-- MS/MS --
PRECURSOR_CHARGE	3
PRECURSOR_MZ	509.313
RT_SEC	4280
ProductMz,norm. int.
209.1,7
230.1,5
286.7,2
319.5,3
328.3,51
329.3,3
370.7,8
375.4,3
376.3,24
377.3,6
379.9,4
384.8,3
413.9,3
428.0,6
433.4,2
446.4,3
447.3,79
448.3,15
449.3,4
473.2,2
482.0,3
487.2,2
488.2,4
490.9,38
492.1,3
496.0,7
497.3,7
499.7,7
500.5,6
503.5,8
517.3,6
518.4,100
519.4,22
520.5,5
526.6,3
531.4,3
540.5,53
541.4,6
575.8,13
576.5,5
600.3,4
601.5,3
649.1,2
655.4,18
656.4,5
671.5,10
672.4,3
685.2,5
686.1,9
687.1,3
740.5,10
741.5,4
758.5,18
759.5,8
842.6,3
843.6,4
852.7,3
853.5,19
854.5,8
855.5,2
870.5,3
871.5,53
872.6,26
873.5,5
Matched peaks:
376.3  y1
447.3  y2
518.4  y3
655.4  y4
328.3  y4 2+
384.8  y5 2+
600.3  b3
671.5  b4
758.5  b5
871.5  b6
540.5  b8 2+
575.8  b9 2+
740.5  b5-H2O
853.5  b6-H2O
377.3  y1 M+1
448.3  y2 M+1
519.4  y3 M+1
656.4  y4 M+1
672.4  b4 M+1
741.5  b5-H2O M+1
759.5  b5 M+1
854.5  b6-H2O M+1
872.6  b6 M+1
Assignment: [TMT6plex]-AWIASLHAAK[TMT6plex] (firm, 99%)
Calculated monoisotopic mass: 1524.9182 Da; Backbone bonds with an ion: 7 of 9; Protein: HAD-superfamily hydrolase subfamily IA, variant 3 (Synpcc7942_1885, Q31M04); Organism: Synechococcus elongatus; Neutral mass: 1524.917 Da

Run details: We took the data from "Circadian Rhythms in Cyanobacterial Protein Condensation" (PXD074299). The analysed material came from Synechococcus elongatus PCC 7942 = FACHB-805. Recorded for this sample: strain: PCC 7942; time: dusk; extract: soluble supernatant fraction. Digestion was done with trypsin. Spectra from Orbitrap Fusion Lumos, fragmentation method CID. Expect fragment mass errors of up to 0.5 m/z.